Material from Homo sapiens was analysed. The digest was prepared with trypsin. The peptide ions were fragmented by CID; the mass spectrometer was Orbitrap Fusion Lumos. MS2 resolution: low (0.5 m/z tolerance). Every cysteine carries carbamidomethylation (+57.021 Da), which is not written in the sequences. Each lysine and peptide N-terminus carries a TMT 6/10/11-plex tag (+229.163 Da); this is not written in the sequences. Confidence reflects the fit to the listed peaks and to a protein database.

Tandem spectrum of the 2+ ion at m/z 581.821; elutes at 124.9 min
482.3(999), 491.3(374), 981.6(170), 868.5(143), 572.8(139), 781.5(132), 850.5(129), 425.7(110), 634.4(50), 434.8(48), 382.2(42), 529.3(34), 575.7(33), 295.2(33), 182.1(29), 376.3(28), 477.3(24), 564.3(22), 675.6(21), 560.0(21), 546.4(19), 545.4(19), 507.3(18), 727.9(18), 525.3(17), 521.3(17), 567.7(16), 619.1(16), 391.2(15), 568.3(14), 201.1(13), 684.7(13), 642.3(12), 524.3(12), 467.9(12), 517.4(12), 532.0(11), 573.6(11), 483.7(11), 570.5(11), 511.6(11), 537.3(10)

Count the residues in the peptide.
7 residues long.

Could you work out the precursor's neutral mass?
The value is 1161.627 Da, the product of (m/z − 1.00728) and 2.

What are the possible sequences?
{"QYLFSLY": 0.99}

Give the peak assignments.
y1 +Y 182.1
y2 +L 295.2
y3 +S 382.2
y4 +F 529.3
b3 +QYL 634.4
b4 +F 781.5
b5 +S 868.5
b6 +L 981.6
b5-H2O 850.5
p-H2O++ 572.8

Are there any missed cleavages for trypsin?
None were missed.

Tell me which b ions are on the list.
b3, b4, b5 and b6.